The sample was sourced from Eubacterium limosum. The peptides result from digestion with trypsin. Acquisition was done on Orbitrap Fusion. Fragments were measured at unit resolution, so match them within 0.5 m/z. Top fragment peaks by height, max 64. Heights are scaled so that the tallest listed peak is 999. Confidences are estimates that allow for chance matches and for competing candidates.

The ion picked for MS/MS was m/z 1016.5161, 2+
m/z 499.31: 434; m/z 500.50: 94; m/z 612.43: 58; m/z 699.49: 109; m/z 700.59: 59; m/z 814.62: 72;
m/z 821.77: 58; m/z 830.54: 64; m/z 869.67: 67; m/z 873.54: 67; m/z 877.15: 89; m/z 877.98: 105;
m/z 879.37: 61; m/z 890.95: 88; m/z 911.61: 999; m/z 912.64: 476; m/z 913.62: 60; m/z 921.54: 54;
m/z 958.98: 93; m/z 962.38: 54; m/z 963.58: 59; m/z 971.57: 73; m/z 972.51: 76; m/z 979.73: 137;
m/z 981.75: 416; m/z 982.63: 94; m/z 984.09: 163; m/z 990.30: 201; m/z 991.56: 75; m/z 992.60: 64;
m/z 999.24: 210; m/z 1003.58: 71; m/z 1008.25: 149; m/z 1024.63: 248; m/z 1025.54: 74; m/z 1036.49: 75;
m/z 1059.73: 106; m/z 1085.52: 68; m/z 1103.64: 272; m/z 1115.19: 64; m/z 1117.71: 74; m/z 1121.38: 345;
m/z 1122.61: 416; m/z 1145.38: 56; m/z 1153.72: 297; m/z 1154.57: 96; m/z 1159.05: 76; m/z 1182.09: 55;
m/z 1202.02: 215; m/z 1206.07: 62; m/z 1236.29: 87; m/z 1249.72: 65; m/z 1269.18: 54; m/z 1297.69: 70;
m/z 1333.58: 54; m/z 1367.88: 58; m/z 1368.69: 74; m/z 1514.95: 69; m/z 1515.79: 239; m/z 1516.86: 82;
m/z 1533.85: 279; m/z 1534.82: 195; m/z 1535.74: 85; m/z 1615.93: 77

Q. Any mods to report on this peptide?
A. Nope.

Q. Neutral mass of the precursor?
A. Mass (neutral) 2031.018 Da, computed as (m/z − 1.00728) × 2.

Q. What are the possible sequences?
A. {"LTSDTFDVELPDSLPNIR": "99%"}

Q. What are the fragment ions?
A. 499.31 = y4 | 612.43 = y5 | 699.49 = y6 | 814.62 = y7 | 911.61 = y8 | 1024.63 = y9 | 1153.72 = y10 | 1367.88 = y12 | 1514.95 = y13 | 1615.93 = y14 | 879.37 = b8 | 1121.38 = b10 | 1333.58 = b12 | 1533.85 = b14 | 990.30 = b9-H2O | 1103.64 = b10-H2O | 1515.79 = b14-H2O | 500.50 = y4 13C | 700.59 = y6 13C | 912.64 = y8 13C | 1025.54 = y9 13C | 1154.57 = y10 13C | 1516.86 = b14-H2O 13C | 1534.82 = b14 13C